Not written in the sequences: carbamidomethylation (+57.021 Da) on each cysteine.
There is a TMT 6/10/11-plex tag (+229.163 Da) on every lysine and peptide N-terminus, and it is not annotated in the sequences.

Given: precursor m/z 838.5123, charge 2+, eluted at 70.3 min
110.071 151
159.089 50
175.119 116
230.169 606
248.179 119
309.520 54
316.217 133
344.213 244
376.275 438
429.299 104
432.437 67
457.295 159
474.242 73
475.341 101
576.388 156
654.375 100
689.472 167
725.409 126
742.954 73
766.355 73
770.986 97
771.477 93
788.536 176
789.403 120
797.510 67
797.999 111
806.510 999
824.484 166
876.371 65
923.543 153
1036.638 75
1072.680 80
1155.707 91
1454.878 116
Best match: NLM[+15.9949]NAVVLTVK (confidence 99%)
Molecular formula: C69[13C]8H136N16[15N]2O20S
Calculated mass: 1675.0108 Da
Precursor error: -0.5 ppm
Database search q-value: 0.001
Peak annotations:
110.071 151 ?
159.089 50 ?
175.119 116 ?
230.169 606 whole tag
248.179 119 ?
309.520 54 ?
316.217 133 a1
344.213 244 b1
376.275 438 y1
429.299 104 a2
432.437 67 ?
457.295 159 b2
474.242 73 ?
475.341 101 y2
576.388 156 y3
654.375 100 b4-CH4SO
689.472 167 y4
725.409 126 b5-CH4SO
742.954 73 ?
766.355 73 ?
770.986 97 ?
771.477 93 ?
788.536 176 y5
789.403 120 b5
797.510 67 ?
797.999 111 ?
806.510 999 p-CH4SO^2+
824.484 166 ?
876.371 65 ?
923.543 153 b7-CH4SO
1036.638 75 ?
1072.680 80 y8
1155.707 91 ?
1454.878 116 ?

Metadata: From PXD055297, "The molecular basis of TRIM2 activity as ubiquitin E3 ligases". Species listed for the study: Homo sapiens and Mus musculus. Digested with trypsin. Dissociation method: HCD.